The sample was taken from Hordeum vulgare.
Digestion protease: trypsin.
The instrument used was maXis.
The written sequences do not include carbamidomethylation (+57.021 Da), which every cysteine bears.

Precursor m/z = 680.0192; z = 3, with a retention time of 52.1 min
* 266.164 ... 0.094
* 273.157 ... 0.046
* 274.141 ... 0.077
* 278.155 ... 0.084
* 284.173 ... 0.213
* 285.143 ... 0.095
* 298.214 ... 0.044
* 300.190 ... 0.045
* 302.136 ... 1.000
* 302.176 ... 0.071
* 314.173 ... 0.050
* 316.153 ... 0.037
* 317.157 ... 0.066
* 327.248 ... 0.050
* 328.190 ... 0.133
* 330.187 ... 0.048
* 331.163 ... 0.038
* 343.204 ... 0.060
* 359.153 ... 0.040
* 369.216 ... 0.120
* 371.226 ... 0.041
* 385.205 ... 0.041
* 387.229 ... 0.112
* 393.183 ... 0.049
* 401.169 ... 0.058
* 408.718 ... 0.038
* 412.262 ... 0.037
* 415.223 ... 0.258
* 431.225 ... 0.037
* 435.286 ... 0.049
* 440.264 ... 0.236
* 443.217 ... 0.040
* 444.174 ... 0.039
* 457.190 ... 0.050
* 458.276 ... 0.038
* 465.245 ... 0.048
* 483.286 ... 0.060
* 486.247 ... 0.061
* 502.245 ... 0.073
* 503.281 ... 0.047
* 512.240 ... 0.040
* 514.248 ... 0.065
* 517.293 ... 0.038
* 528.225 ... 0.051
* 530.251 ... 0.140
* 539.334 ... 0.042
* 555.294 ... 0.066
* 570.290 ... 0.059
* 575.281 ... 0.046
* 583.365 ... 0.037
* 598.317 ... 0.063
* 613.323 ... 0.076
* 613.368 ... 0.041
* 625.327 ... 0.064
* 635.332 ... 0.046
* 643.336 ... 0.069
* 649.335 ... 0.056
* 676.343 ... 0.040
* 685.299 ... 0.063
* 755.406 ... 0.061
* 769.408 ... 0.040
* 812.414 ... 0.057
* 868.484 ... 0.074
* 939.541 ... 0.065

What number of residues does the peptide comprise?
19 residues.

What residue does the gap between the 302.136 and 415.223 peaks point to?
Peak-to-peak difference 113.087; matches leucine or isoleucine (L/I), residue mass 113.084.

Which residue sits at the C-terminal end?
Lysine, written K.

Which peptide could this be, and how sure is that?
{"SDVLDLGDFHASLLDGVHK": "99%"}

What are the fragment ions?
266.16: y2-H2O; 274.14: a3; 278.16: y5^2; 284.17: y2; 302.14: b3; 328.19: internal DVL; 387.23: a4; 401.17: internal DLGD; 415.22: b4; 440.26: y4; 443.22: internal DVLD; 457.19: internal GDFH; 512.24: b5-H2O; 530.25: b5; 555.29: y5; 625.33: b6-H2O; 643.34: b6; 812.41: y15^2; 868.48: y8; 939.54: y9

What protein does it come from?
Lipoxygenase (LOC123447311, A0A8I6YAA2), residues 32 to 50.